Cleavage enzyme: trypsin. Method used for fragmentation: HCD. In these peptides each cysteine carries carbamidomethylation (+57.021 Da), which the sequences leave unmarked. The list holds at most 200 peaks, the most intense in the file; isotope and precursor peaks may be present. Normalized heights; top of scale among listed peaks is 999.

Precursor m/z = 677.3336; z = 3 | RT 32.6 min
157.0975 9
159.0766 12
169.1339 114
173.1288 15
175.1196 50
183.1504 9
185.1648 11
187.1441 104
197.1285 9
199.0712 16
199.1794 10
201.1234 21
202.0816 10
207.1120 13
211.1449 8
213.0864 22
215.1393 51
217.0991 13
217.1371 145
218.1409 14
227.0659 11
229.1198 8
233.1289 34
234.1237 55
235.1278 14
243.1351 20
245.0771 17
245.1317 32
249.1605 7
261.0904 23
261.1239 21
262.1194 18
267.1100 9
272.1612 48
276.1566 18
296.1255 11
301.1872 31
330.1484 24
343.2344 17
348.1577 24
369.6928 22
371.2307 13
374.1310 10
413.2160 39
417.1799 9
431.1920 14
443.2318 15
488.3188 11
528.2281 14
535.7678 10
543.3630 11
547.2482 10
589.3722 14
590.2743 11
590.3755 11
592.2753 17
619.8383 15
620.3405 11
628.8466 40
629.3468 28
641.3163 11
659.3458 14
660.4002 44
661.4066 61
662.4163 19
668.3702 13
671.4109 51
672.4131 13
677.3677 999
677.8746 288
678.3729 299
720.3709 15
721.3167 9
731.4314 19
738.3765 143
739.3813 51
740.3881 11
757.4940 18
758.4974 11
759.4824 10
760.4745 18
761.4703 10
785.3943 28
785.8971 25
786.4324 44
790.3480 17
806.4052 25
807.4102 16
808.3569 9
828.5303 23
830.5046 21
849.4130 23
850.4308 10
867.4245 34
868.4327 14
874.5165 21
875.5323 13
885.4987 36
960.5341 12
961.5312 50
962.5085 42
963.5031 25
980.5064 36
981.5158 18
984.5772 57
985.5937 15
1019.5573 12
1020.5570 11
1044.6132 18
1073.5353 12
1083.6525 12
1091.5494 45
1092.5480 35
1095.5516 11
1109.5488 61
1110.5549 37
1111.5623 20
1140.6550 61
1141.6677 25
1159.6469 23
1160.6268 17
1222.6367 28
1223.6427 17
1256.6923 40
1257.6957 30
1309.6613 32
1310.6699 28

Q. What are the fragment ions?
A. [(207.1120, "y3^2"), (217.1371, "a2"), (218.1409, "a2 M+1"), (245.1317, "b2"), (276.1566, "y2"), (348.1577, "internal SPY"), (369.6928, "y6^2"), (413.2160, "y3"), (592.2753, "internal PLDHE"), (641.3163, "y5"), (720.3709, "y6-18"), (721.3167, "b6"), (738.3765, "y6"), (739.3813, "y6 M+1"), (740.3881, "y6 M+2"), (785.3943, "y13^2"), (785.8971, "y13^2 M+1"), (790.3480, "b7-18"), (808.3569, "b7"), (849.4130, "y7-18"), (867.4245, "y7"), (868.4327, "y7 M+1"), (962.5085, "y8-18"), (980.5064, "y8"), (981.5158, "y8 M+1"), (1091.5494, "y9-18"), (1092.5480, "y9-18 M+1"), (1109.5488, "y9"), (1110.5549, "y9 M+1"), (1111.5623, "y9 M+2"), (1222.6367, "y10"), (1223.6427, "y10 M+1"), (1309.6613, "y11"), (1310.6699, "y11 M+1")]

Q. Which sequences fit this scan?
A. IMESPYSIELEPLDHEK, probability 99%
Another precursor seems to contribute: TIGVVVDPIQSVK [z=2] - b2 215.1393, b3 272.1612, b4 371.2307, y6 671.4109, y7 786.4324, y9 984.5772